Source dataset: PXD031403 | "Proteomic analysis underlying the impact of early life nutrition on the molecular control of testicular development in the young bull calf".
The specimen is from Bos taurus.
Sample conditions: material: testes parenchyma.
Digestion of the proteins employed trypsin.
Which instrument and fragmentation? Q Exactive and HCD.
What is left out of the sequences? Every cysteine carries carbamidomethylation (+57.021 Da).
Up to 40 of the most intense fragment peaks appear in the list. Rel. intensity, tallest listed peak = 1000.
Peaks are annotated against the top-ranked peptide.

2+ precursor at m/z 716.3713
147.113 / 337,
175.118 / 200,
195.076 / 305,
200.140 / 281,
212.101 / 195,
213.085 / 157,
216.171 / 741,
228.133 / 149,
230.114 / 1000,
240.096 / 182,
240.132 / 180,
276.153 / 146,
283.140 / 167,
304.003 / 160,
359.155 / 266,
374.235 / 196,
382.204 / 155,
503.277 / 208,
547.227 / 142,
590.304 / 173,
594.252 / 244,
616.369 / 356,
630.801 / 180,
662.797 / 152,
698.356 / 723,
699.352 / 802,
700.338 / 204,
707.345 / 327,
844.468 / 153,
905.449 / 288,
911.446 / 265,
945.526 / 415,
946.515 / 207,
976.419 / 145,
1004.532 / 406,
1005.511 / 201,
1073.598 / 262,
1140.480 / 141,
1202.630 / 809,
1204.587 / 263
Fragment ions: y1 (147.11); y3 (374.24); y4 (503.28); y5 (616.37); y7 (844.47); y8 (945.53); y9 (1073.60); y10 (1202.63); b2 (230.11); b3 (359.16); b2-18 (212.10); b2-17 (213.09); b8-18 (911.45)
Best hit: TQEQTEVLENLK, very strong
PTMs: none
Formula: C60H102N16O24
Calculated mass: 1430.7253 Da
Error: +1.9 ppm
From protein: Huntingtin-interacting protein 1 (HIP1, F1MWF0)
Protein's organism: Bos taurus
Observed mass: 1430.728 Da
Order taken from the database: T1-Q2, E6-V7, N10-L11